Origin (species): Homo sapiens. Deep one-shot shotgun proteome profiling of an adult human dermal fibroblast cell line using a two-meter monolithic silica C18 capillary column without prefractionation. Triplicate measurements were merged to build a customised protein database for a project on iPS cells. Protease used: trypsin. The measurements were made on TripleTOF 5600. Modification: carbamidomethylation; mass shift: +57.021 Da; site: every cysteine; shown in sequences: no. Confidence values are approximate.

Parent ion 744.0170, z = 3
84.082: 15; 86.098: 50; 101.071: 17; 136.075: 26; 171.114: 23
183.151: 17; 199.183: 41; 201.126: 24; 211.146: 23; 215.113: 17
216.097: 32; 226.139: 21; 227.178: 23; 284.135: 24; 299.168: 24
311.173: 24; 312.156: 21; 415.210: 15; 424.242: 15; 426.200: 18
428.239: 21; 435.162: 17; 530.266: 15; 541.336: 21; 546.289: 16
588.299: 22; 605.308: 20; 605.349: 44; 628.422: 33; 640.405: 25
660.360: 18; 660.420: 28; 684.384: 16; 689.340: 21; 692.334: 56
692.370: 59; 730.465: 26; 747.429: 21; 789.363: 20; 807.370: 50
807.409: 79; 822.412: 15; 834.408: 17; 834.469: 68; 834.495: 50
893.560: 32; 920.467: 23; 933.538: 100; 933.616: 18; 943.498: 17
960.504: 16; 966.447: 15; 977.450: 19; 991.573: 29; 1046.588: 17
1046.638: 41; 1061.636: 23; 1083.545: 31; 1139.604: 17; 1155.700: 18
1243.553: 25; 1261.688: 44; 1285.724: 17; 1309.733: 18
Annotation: {"86.098": "imm(L/I)", "101.071": "imm(Q)", "136.075": "imm(Y)", "171.114": "b2", "299.168": "b3", "588.299": "y4-NH3", "605.308": "y4", "789.363": "y6-H2O", "807.370": "y6", "920.467": "y7", "966.447": "y15++", "1083.545": "y8", "1243.553": "y9"}
Assignment: GLQPLEFSDCYLDSPWFR - 0.90
PTMs: only the fixed ones | Monoisotopic mass: 2229.0201 Da | Precursor mass error: +4.1 ppm | Share of listed intensity explained: 20% | Bonds covered: 7 of 17 | Species: Homo sapiens | Neutral mass: 2229.029 Da